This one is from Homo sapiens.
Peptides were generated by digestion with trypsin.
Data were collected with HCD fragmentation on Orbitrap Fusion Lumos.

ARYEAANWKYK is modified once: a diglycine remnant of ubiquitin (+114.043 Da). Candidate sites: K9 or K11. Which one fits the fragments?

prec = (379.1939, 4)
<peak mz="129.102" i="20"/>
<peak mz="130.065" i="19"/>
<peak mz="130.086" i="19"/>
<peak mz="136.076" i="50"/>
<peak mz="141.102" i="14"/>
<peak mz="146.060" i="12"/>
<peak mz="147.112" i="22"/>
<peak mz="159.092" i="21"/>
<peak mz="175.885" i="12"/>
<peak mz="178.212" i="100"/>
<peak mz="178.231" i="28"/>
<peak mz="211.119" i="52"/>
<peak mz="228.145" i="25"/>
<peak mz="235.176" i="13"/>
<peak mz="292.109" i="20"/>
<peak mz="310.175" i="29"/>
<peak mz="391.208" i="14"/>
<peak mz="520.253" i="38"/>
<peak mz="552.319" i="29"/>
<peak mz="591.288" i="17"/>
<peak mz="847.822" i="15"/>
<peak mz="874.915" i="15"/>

Modification at K9 explains y1 at 147.112 and y2 at 310.175; modification at K11 does not. Modification site K9, peptide ARYEAANWK[+114.0429]YK.

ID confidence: confident
Annotation:
- 211.119: b2-NH3
- 136.076: imm(Y)
- 520.253: b4
- 310.175: y2
- 552.319: y3
- 228.145: b2
- 147.112: y1
- 159.092: imm(W)
- 129.102: y1-H2O
- 130.086: y1-NH3
- 591.288: b5
- 391.208: b3